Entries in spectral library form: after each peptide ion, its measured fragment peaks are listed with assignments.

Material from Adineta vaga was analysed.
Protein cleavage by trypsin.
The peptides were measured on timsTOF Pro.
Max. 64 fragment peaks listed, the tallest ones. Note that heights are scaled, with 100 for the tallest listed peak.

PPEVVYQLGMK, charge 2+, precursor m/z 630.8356
582.31	100 "y10^2"
739.38	70 "y6"
1063.48	65
792.46	58
838.45	53 "y7"
813.42	45 "b7"
937.52	44 "y8"
623.34	39
622.85	36
448.26	33 "y4"
1163.61	33 "y10"
992.45	32
587.32	32
820.40	24
522.29	24 "b5"
425.24	23 "PEVV internal"
757.46	23
1066.55	22 "y9"
651.87	19
1163.56	18
559.29	17 "y5-NH3"
1028.59	16
685.36	16 "b6"
423.23	16 "b4"
1076.56	15
563.33	15
288.20	14
395.26	14
674.34	14
1126.65	13
576.32	13 "y5"
708.41	13
1162.56	12
292.13	12 "YQ internal"
526.26	12
904.53	12
294.18	11
703.38	11
326.17	11
622.33	11 "precursor-NH3^2"
913.56	11
573.30	10 "y10-H2O^2"
1189.64	9
1019.52	9
983.52	9 "b9"
335.17	9 "y3"
806.95	9
563.83	8
558.31	8
985.52	8
814.44	8
815.50	8
324.16	8 "b3"
613.85	8
546.24	8
967.50	8
975.51	8
492.27	7
405.22	7 "b4-H2O"
821.43	7 "y7-NH3"
876.50	7
888.50	7
588.30	7 "PEVVY internal"
312.19	7
Probability: 99%